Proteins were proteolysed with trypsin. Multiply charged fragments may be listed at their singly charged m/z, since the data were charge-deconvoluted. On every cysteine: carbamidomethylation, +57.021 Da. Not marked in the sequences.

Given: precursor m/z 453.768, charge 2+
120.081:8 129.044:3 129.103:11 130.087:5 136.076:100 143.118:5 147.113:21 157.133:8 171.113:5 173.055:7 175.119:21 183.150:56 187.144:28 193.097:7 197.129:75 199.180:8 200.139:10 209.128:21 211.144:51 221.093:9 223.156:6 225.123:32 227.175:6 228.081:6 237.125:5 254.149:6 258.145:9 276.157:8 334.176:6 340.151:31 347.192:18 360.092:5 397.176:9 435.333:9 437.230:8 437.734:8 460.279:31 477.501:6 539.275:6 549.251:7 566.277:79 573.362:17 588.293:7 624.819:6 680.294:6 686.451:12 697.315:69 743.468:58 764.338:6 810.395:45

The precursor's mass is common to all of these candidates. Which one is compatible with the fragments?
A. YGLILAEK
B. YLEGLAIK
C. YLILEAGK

Choice A, YGLILAEK. Ion matches (b and y): 9 for A, 2 for B and 2 for C.

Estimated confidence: very strong, 99%
Ions assigned:
147.113	y1
276.157	y2
347.192	y3
460.279	y4
573.362	y5
686.451	y6
743.468	y7
221.093	b2
334.176	b3
129.103	y1-H2O
130.087	y1-NH3
258.145	y2-H2O
193.097	a2
136.076	Imm-Y